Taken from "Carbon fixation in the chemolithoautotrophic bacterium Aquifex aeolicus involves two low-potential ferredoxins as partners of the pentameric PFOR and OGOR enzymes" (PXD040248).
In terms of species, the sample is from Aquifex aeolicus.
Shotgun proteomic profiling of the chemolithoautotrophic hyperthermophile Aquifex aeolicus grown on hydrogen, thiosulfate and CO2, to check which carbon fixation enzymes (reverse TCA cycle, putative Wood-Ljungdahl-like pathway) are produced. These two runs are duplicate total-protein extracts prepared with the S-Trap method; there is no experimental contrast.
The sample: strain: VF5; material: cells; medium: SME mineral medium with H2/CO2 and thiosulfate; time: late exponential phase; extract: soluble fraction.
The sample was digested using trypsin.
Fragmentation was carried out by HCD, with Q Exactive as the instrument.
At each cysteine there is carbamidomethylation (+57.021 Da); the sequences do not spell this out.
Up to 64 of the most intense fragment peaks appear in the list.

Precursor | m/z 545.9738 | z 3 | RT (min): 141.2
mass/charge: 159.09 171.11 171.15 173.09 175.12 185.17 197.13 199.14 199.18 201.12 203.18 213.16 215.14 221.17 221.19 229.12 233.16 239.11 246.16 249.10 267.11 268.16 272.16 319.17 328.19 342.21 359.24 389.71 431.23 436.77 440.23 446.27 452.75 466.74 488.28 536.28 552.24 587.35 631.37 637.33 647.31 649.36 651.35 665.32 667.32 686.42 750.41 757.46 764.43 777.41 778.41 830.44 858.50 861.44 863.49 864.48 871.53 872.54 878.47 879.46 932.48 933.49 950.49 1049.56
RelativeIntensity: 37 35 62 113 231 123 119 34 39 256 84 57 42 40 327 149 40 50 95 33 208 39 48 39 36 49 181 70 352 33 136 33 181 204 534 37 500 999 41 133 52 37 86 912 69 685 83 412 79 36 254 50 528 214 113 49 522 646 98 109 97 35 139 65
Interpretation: HEIGDILTAVVELAR (confidence 95%)
Modifications: none; Cleavages seen: 11 of 14; From protein: Nucleoside triphosphate pyrophosphohydrolase (aq_342, O66673); Location: 183-197; Observed mass: 1634.900 Da
Peak identities: 171.11 -> internal IG, 171.15 -> internal VV-CO, 173.09 -> internal TA, 175.12 -> y1, 197.13 -> internal LT-H2O, 199.14 -> internal VV, 201.12 -> internal DI-CO, 215.14 -> internal LT, 229.12 -> internal DI, 239.11 -> a2, 246.16 -> y2, 249.10 -> b2-H2O, 267.11 -> b2, 272.16 -> internal TAV, 328.19 -> internal VVE, 342.21 -> y3-NH3, 359.24 -> y3, 389.71 -> b7(2+), 431.23 -> b8-H2O(2+), 440.23 -> b8(2+), 466.74 -> b9-H2O(2+), 488.28 -> y4, 552.24 -> b5, 587.35 -> y5, 637.33 -> a6, 647.31 -> b6-H2O, 665.32 -> b6, 686.42 -> y6, 750.41 -> a7, 757.46 -> y7, 778.41 -> b7, 858.50 -> y8, 861.44 -> b8-H2O, 879.46 -> b8, 932.48 -> b9-H2O, 950.49 -> b9, 1049.56 -> b10